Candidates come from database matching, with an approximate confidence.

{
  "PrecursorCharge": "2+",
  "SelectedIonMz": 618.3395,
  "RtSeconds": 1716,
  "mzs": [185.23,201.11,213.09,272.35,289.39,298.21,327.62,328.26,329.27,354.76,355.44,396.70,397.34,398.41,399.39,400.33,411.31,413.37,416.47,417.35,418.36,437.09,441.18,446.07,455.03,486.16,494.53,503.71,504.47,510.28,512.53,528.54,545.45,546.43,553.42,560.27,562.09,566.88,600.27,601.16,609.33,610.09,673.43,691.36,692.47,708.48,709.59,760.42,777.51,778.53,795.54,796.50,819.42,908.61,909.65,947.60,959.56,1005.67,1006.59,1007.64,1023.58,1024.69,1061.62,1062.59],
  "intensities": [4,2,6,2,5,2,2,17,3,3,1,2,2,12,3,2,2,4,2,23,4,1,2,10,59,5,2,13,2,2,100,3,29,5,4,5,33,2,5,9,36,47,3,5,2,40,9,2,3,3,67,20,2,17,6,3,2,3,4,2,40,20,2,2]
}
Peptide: IVDLSYKQNR, probability 0.99
PTMs: none
Chemical formula: C54H90N16O17
Precursor error: -2.1 ppm
Matched intensity: 81%
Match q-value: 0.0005
Annotated peaks:
a2+ 185.23
y2+ 289.39
b3+ 328.26
y5++ 354.76
y6++ 398.41
a4+ 413.37
y3+ 417.35
y3+ isotope 418.36
y7-H2O++ 446.07
y7++ 455.03
y8++ 512.53
b5+ 528.54
y4+ 545.45
y4+ isotope 546.43
y9++ 562.09
precursor-H2O++ 609.33
b6-H2O+ 673.43
y5+ 708.48
y5+ isotope 709.59
y6-H2O+ 777.51
y6-NH3+ 778.53
y6+ 795.54
y6+ isotope 796.50
y7+ 908.61
y7+ isotope 909.65
b8+ 947.60
y8-H2O+ 1005.67
y8-NH3+ 1006.59
y8-NH3+ isotope 1007.64
y8+ 1023.58
y8+ isotope 1024.69
b9+ 1061.62
b9+ isotope 1062.59

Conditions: The sample material stems from Magallana gigas. The sample: material: gill mitochondria. Protease: trypsin. Fragmentation mode: CID. Expect fragment mass errors of up to 0.5 m/z.